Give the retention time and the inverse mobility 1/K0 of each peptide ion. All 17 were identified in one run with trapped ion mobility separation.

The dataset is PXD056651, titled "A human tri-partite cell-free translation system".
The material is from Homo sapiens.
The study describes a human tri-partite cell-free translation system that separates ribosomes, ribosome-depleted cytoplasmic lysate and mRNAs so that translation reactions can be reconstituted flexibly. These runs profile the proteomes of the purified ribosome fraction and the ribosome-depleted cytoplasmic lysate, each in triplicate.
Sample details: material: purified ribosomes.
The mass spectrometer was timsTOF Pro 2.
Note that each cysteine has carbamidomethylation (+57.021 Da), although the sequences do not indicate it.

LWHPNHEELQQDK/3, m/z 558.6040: 27.2 min, 1/K0 0.798
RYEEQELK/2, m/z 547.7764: 12.8 min, 1/K0 0.872
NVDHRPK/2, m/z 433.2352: 1.9 min, 1/K0 0.773
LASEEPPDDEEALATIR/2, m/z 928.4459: 63.9 min, 1/K0 1.092
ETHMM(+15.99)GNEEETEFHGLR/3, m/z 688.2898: 34.2 min, 1/K0 0.918
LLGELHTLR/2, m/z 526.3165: 47.5 min, 1/K0 0.901
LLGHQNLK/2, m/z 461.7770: 17.0 min, 1/K0 0.830
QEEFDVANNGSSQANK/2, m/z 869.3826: 29.1 min, 1/K0 1.030
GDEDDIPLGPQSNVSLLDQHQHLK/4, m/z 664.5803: 68.9 min, 1/K0 0.904
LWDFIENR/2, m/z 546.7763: 77.5 min, 1/K0 0.870
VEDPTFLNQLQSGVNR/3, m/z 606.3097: 77.2 min, 1/K0 0.816
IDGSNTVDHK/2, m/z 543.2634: 9.4 min, 1/K0 0.870
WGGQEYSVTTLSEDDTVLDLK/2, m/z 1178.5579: 92.1 min, 1/K0 1.246
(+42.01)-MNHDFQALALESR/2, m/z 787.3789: 77.1 min, 1/K0 1.039
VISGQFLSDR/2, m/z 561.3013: 50.9 min, 1/K0 0.868
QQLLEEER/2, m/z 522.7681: 27.4 min, 1/K0 0.866
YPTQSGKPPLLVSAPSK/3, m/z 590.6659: 51.8 min, 1/K0 0.892